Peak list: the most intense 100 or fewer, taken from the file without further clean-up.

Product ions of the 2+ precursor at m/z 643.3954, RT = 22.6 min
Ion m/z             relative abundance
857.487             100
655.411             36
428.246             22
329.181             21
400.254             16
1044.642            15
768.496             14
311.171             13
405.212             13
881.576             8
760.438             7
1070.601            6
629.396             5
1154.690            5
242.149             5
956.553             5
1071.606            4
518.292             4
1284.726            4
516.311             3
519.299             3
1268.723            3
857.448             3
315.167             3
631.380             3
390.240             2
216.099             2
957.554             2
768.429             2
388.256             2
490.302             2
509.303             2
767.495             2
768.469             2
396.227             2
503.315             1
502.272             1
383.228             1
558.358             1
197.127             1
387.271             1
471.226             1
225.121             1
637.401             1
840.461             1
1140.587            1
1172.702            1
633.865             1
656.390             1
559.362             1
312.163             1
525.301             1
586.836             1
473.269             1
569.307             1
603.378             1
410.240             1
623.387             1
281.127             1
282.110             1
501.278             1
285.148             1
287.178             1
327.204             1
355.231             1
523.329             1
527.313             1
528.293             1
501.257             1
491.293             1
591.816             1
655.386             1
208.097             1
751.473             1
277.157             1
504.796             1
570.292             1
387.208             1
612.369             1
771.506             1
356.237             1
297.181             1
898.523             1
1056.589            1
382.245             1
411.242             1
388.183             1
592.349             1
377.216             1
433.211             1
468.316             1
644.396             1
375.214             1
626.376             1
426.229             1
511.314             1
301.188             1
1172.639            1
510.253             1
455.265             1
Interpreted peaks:
388.256	y3
558.358	y5
655.411	y6
768.496	y7
881.576	y8
1044.642	y9
1172.702	y10
242.149	b2
405.212	b3
518.292	b4
631.380	b5
751.473	y7-NH3
225.121	b2-NH3
388.183	b3-NH3
768.429	b7-NH3
377.216	a3
490.302	a4
355.231	int IQL
390.240	int YIL
509.303	int PGIQL
559.362	y5 13C
Match: LQYILPGIQLK
Certainty: secure, 99%
Molecular formula: C62H104N14O15
Explained intensity: 30%
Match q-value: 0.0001
Protein match: ATP:guanido phosphotransferase (Amuc_0058, B2ULB5)
Organism: Akkermansia muciniphila
Neutral mass: 1284.776 Da
Residues the ladder does not order: G7-I8, Q9-K11
Probable co-eluting peptide: LTNVPMLEVLR, 2+, precursor 642.87. Ions: b3 329.181, y3 387.271, b4 428.246, y4 516.311, b5 525.301, y5 629.396, y6 760.438, y7 857.487, y8 956.553, y9 1070.601

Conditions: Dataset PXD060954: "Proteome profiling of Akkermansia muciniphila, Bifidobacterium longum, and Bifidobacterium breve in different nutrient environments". Organism of origin: Akkermansia muciniphila ATCC BAA-835. The study asks how glycans shape growth and protein expression of Akkermansia muciniphila, Bifidobacterium breve and Bifidobacterium longum in monoculture and pairwise co-culture. Cultures were grown anaerobically for 24 h in BHI base medium alone or with glucose + N-acetylglucosamine, mucin or arabinoxylan, with three biological replicates each, and analysed by label-free proteomics. The enzyme used for digestion was trypsin. MS used: timsTOF Pro.